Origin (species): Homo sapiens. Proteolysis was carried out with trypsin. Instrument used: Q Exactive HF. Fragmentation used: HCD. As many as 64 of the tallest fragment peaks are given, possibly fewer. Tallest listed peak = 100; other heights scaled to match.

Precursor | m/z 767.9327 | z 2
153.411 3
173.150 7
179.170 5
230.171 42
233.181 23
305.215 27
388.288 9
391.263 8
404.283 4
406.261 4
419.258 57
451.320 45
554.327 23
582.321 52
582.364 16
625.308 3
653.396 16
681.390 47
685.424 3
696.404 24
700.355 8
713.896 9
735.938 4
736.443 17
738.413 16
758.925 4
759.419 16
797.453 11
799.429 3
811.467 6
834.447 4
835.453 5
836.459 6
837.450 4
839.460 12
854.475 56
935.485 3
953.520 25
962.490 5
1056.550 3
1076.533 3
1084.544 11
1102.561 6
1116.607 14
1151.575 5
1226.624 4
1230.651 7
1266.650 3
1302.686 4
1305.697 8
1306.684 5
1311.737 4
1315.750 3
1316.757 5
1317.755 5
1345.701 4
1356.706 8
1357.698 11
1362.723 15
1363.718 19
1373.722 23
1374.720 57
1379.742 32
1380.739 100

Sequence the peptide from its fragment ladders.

The precursor's neutral mass is 1533.851 Da, given m/z 767.9327 and charge 2+.

y series from the C-terminal end, starting value H2O + H+ (19.018):
y1 451.320: +432.302 = K(+304.21)
y2 582.364: +131.044 = M
y3 696.404: +114.040 = N
y4 797.453: +101.049 = T
y5 854.475: +57.022 = G
y7 1116.607: +262.132 = a mass that would fit V + Y
Going from the last y ion to the whole peptide (MH+): 418.25 = N with the terminal +304.21

b ladder from the N-terminus, baseline proton = 1.007:
b1 419.258: +418.251 = N with the terminal +304.21
b2 582.321: +163.063 = Y
b3 681.390: +99.069 = V
b4 738.413: +57.023 = G
b5 839.460: +101.047 = T
b7 1084.544: +245.084 = a mass that would fit M + N
From the final b ion to the full peptide (MH+, water subtracted): 432.30 = K(+304.21)

Record: peptide [+304.2071]-NYVGTNMK[+304.2071], matched; mass 1533.847 Da, calculated.

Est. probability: 99%
Annotation: 419.258 = b1; 854.475 = y5; 582.321 = b2; 681.390 = b3; 451.320 = y1; 305.215 = tag ion; 696.404 = y3; 554.327 = a2; 582.364 = y2; 738.413 = b4; 759.419 = prec-NH3²⁺; 653.396 = a3; 1116.607 = y7; 839.460 = b5; 797.453 = y4; 1084.544 = b7; 391.263 = a1; 811.467 = a5; 836.459 = y5-H2O; 837.450 = y5-NH3; 758.925 = prec-H2O²⁺; 1056.550 = a7; 935.485 = b6-H2O